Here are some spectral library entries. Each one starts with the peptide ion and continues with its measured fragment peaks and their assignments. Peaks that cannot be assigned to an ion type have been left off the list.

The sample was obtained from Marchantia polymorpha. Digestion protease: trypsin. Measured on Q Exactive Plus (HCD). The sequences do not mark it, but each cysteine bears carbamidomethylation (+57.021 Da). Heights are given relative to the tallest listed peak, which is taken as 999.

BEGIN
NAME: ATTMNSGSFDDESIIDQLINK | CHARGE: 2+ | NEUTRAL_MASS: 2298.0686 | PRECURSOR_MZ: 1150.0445
#m/z (Th)	rel_int	Annotation
1780.864	442	y16
1693.836	421	y15
1636.779	249	y14
1549.780	403	y13
1402.711	462	y12
1287.675	368	y11
1172.640	204	y10
1043.599	416	y9
843.492	637	y7
730.406	999	y6
615.380	405	y5
606.249	139	b6
598.351	143	y5-NH3
588.237	132	b6-H2O
487.322	326	y4
470.256	129	int. IIDQ
387.168	194	b4-H2O
374.238	553	y3
357.176	196	int. IDQ
347.136	157	int. TMN
274.139	250	b3
261.155	908	y2
256.128	776	b3-H2O
244.129	185	y2-NH3
242.149	108	int. QL
233.093	144	int. TM
228.134	97	int. IN
173.091	110	b2
147.113	173	y1
129.102	167	y1-H2O
END
Estimated probability: 0.99

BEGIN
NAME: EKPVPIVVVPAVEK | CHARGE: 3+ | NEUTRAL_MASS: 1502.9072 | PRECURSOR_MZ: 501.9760
#m/z (Th)	rel_int	Annotation
862.533	65	b8
840.524	161	y8
763.471	157	b7
745.458	118	b7-H2O
741.449	310	y7
664.395	252	b6
646.390	107	b6-H2O
642.379	329	y6
551.319	74	b5
543.313	999	y5
454.264	108	b4
446.261	81	y4
436.251	171	b4-H2O
416.260	74	y12+++
409.279	66	int. VPIV
407.264	120	int. PVPI
397.206	136	int. PAVE
382.237	90	b7++
375.224	100	y3
357.212	88	y3-H2O
355.197	73	b3
310.212	69	int. VPI
276.160	171	y2
272.160	139	y5++
268.164	159	int. VPA
258.144	151	b2
240.134	133	b2-H2O
169.097	178	b3-H2O++
147.113	145	y1
130.086	87	y1-NH3
129.102	293	y1-H2O
END
Estimated probability: 0.99